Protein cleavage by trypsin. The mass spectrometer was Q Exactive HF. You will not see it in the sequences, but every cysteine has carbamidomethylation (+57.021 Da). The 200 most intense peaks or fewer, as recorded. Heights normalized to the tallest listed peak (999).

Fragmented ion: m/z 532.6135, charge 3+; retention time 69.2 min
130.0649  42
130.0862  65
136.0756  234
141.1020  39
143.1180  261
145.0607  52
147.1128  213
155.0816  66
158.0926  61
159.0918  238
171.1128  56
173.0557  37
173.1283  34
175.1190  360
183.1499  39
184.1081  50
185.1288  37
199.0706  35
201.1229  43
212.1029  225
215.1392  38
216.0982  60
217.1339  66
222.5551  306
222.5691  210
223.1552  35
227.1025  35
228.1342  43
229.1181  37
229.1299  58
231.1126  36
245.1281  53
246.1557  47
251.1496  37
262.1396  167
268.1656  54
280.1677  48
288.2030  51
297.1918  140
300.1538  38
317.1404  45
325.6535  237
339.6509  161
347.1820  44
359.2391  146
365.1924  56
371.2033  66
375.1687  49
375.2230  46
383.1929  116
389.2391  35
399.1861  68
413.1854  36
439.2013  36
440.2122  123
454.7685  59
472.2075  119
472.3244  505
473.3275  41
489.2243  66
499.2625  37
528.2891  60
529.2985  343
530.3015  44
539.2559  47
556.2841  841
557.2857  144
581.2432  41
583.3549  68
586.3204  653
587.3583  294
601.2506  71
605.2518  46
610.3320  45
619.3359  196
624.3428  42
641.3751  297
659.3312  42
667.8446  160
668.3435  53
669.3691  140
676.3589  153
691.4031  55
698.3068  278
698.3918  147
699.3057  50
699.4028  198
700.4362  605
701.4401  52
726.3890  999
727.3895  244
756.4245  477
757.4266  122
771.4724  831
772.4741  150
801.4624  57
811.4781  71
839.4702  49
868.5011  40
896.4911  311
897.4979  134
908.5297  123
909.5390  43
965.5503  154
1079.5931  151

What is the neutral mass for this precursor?
Subtract 1.00728 from the m/z and multiply the result by 3: 1594.819 Da.

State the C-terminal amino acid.
R, that is, arginine.

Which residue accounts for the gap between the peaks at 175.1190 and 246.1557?
Between the peaks lies a gap of 71.0367, matching alanine (A), for which the residue mass is 71.0371.

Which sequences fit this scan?
FPNGTNGHALDILAR 99%

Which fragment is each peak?
- 771.47: y7
- 700.44: y6
- 472.32: y4
- 175.12: y1
- 619.34: y12++
- 667.84: y13-NH3++
- 965.55: y9
- 676.36: y13++
- 1079.59: y10
- 772.47: y7 isotope
- 359.24: y3
- 908.53: y8
- 217.13: a2
- 158.09: y1-NH3
- 454.77: y8++
- 229.13: y2-NH3
- 668.34: y13-NH3++ isotope
- 245.13: b2
- 701.44: y6 isotope
- 246.16: y2
- 610.33: y12-H2O++
- 909.54: y8 isotope
- 473.33: y4 isotope
- 300.15: internal ALD
- 413.19: b8++
Likely interfering peptide: NIHLFSWPEHCR (3+, m/z 532.59): b2 228.13, b3 365.19, y3 472.21, y4 601.25, y5 698.31